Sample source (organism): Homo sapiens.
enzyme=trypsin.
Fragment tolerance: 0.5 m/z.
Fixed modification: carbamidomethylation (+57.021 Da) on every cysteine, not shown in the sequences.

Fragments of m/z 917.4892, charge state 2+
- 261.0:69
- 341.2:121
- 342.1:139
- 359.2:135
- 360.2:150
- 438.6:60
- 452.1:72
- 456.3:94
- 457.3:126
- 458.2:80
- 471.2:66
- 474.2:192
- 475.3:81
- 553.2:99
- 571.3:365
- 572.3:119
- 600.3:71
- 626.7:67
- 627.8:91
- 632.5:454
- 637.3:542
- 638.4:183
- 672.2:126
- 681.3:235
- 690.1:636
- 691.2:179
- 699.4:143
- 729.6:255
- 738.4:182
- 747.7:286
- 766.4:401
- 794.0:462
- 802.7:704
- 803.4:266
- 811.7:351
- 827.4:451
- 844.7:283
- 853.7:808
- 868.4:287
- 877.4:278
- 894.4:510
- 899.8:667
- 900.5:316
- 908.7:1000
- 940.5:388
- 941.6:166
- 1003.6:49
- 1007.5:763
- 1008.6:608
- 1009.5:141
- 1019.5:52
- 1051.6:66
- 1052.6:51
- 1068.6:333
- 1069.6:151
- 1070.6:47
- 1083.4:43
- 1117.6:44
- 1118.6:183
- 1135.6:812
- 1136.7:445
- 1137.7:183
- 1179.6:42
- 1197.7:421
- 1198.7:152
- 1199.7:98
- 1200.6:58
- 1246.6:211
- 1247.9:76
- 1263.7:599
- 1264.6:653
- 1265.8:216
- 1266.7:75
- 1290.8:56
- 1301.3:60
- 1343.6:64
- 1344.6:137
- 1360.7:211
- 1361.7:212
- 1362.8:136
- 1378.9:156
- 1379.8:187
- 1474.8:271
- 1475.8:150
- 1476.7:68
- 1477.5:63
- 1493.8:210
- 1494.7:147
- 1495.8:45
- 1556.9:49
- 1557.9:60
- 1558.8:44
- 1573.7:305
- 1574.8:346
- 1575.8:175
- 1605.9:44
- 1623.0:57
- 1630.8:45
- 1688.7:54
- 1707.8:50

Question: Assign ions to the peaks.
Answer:
261.0 y3
341.2 b3
342.1 y4-H2O
360.2 y4
456.3 b4
457.3 y5-NH3
474.2 y5
475.3 y5 iso1
553.2 b5-H2O
571.3 b5
572.3 b5 iso1
632.5 y11++
637.3 y6
638.4 y6 iso1
681.3 b6-H2O
690.1 y12++
699.4 b6
738.4 y13-H2O++ or b12++
747.7 y13++
766.4 y7
811.7 y14++
827.4 b7
868.4 y15++
877.4 y8-NH3
894.4 y8
908.7 prec-H2O++
940.5 b8
941.6 b8 iso1
1007.5 y9
1008.6 y9 iso1
1051.6 b9-NH3
1052.6 b9-NH3 iso1
1068.6 b9
1069.6 b9 iso1
1117.6 y10-H2O
1118.6 y10-NH3
1135.6 y10
1136.7 y10 iso1
1179.6 b10-H2O
1197.7 b10
1198.7 b10 iso1
1246.6 y11-NH3
1263.7 y11
1343.6 b11-NH3
1360.7 b11
1361.7 y12-NH3
1362.8 y12-NH3 iso1
1474.8 b12
1493.8 y13
1494.7 y13 iso1
1556.9 b13-NH3
1573.7 b13
1574.8 b13 iso1
1630.8 b14

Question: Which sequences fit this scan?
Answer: VLQDDKKLQEYNVGGK [99%]

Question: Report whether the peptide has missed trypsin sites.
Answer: 2, located after K6 and K7.

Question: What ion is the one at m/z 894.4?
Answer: Ion: y8. m/z: 894.4. Corresponds to the last 8 residues (QEYNVGGK), charge 1+.